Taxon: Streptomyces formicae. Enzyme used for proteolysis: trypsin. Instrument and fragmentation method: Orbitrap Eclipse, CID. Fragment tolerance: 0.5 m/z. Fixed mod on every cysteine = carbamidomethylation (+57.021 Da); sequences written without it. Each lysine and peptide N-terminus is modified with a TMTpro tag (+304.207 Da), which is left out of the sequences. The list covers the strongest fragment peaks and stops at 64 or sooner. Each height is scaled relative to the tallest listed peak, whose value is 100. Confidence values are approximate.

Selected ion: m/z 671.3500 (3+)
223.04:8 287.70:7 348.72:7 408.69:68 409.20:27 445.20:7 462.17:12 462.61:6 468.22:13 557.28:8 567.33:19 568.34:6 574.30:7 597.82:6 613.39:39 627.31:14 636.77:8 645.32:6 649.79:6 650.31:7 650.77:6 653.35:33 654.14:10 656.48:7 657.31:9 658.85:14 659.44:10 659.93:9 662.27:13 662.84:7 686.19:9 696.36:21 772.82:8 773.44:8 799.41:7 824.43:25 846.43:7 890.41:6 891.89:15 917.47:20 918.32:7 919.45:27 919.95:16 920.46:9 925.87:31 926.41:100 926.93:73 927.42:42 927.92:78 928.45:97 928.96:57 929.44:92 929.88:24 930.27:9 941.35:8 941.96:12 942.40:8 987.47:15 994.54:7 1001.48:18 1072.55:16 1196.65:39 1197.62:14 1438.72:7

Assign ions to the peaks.
445.20 [y3+ +NRR] | 223.04 [y3++] | 574.30 [y4+ +E] | 287.70 [y4++] | 408.69 [y6++ +LE] | 658.85 [y11++] | 772.82 [y13++ +VE] | 468.22 [b1+ +Y] | 567.33 [b2+ +V] | 696.36 [b3+ +E] | 348.72 [b3++] | 824.43 [b4+ +Q] | 994.54 [b6+ +VA] | 1196.65 [b8+ +SD] | 1438.72 [b10+ +LE] | 919.45 [b13++ +ENR] | 557.28 [y4-NH3+] | 686.19 [y5-NH3+] | 799.41 [y6-NH3+] | 1001.48 [y8-NH3+] | 1072.55 [y9-NH3+] | 649.79 [y11-H2O++] | 568.34 [b2+ M+1] | 1197.62 [b8+ M+1]

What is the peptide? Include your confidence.
1. YVEQVASDLEENRR	0.99

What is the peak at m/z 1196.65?
At m/z 1196.65: b8+, corresponding to the first 8 residues (YVEQVASD), charge 1+.

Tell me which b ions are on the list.
b1, b2, b3, b4, b6, b8, b10 and b13.